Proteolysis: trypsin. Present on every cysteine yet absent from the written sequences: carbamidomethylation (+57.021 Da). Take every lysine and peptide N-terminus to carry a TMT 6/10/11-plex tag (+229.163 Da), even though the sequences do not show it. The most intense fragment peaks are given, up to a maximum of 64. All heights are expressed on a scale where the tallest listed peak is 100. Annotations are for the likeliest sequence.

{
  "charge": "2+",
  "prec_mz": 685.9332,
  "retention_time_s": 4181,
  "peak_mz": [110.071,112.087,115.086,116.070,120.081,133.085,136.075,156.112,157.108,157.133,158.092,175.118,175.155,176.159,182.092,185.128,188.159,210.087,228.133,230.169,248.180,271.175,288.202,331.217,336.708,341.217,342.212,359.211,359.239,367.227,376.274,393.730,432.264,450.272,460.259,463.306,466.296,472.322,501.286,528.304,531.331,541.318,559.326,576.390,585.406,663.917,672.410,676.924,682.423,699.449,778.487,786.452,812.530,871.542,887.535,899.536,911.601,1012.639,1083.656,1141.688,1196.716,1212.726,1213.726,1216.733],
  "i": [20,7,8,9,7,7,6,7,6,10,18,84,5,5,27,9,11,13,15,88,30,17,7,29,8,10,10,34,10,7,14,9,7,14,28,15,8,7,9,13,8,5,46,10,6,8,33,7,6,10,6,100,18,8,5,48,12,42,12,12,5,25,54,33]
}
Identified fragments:
175.12  y1+ +R
288.20  y2+ +L
359.24  y3+ +A
472.32  y4+ +L
585.41  y5+ +L
699.45  y6+ +N
812.53  y7+ +L
911.60  y8+ +V
359.21  b1+ +E
460.26  b2+ +T
559.33  b3+ +V
672.41  b4+ +L
786.45  b5+ +N
899.54  b6+ +L
1083.66  b8+ +LA
157.11  y1-H2O+
158.09  y1-NH3+
271.18  y2-NH3+
342.21  y3-NH3+
682.42  y6-NH3+
541.32  b3-H2O+
331.22  a1+
432.26  a2+
531.33  a3+
871.54  a6+
676.92  precursor-H2O++
157.13  internal LA-CO
185.13  internal LA
228.13  internal LN
341.22  internal LNL
112.09  imm. R-NH3
230.17  tag ion
Top hit: ETVLNLLALR, almost certain, 99%
PTMs: only the fixed ones
Theoretical neutral mass: 1369.8496 Da
Precursor error: +1.6 ppm
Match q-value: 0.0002
Precursor neutral mass: 1369.852 Da